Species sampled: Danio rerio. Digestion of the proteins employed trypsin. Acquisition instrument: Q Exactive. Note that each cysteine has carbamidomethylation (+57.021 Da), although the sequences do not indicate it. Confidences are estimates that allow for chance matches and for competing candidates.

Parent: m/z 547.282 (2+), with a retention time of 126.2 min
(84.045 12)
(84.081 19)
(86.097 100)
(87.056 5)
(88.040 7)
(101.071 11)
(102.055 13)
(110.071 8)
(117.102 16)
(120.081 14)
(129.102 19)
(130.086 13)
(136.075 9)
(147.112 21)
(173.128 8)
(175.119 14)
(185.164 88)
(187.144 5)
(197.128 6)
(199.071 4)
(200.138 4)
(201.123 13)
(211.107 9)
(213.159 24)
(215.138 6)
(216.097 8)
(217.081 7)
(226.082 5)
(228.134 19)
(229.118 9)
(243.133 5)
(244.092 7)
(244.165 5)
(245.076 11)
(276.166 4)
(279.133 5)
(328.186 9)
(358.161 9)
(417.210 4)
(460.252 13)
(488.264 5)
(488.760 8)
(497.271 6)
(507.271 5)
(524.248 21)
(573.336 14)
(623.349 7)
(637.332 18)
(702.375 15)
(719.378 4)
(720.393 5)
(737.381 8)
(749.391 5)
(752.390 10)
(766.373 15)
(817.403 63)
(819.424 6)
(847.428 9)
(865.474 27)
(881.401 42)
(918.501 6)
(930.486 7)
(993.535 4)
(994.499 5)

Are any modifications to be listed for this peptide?
Yes. Mods: oxidation on M7.

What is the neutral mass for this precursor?
Neutral mass: 1092.549 Da; formula: (m/z − 1.00728) × 2.

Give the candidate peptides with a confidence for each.
VLDELTM[+15.9949]TR (0.99)

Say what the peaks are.
84.045 is imm(E-18) | 86.097 is imm(L/I) | 88.040 is imm(D) | 102.055 is imm(E) | 175.119 is y1 | 185.164 is a2 | 213.159 is b2 | 276.166 is y2 | 328.186 is b3 | 358.161 is internal LDE | 460.252 is y4-64 | 524.248 is y4 | 573.336 is y5-64 | 637.332 is y5 | 702.375 is y6-64 | 766.373 is y6 | 817.403 is y7-64 | 881.401 is y7 | 930.486 is y8-64

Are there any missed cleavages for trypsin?
Missed cleavages: none.

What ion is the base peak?
m/z 86.097 = imm(L/I); the immonium ion of leucine or isoleucine.

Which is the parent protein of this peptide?
Keratin 91 (krt91, Q6DHB6), residues 212 to 220; the same sequence is also encoded elsewhere (other genes: 4).

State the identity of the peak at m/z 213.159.
The m/z 213.159 peak is b2, meaning the first 2 residues (VL), charge 1+.